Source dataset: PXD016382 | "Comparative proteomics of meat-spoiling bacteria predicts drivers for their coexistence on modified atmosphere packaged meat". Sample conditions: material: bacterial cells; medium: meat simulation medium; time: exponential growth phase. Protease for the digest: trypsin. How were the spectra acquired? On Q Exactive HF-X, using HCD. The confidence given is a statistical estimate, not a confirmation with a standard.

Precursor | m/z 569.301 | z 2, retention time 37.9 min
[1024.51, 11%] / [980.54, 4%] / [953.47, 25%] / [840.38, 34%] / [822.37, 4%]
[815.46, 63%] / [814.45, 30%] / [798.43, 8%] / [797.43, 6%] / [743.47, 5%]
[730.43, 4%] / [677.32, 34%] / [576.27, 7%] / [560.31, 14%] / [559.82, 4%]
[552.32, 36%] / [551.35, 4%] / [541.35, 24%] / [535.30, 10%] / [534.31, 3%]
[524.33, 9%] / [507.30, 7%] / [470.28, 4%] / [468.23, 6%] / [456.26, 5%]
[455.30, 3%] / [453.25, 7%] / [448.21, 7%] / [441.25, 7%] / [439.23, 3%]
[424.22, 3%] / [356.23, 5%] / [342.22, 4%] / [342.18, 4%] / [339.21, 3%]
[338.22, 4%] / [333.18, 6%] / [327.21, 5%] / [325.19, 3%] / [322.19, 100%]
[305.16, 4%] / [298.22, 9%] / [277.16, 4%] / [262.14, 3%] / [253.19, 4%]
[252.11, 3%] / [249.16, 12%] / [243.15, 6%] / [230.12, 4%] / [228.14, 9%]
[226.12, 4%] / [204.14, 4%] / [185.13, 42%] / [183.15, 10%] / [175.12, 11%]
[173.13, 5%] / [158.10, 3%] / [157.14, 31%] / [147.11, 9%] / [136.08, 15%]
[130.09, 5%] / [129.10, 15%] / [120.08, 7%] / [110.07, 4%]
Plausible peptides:
* LALYTQDADK [99%]
PTMs: none
Elemental formula: C50H80N12O18
Theoretical neutral mass: 1136.5714 Da
Intensity explained: 35%
Protein's organism: Carnobacterium maltaromaticum
Order taken from the database: none
Identified fragments: b2 = 185.13, y7 = 840.38, y6 = 677.32, a2 = 157.14, y8 = 953.47, y1-H2O = 129.10, imm. Y = 136.08, y9 = 1024.51, y1 = 147.11, b3 = 298.22, y4 = 448.21, y5 = 576.27, y8-H2O++ = 468.23, y3 = 333.18, y1-NH3 = 130.09, y7-H2O = 822.37, y2 = 262.14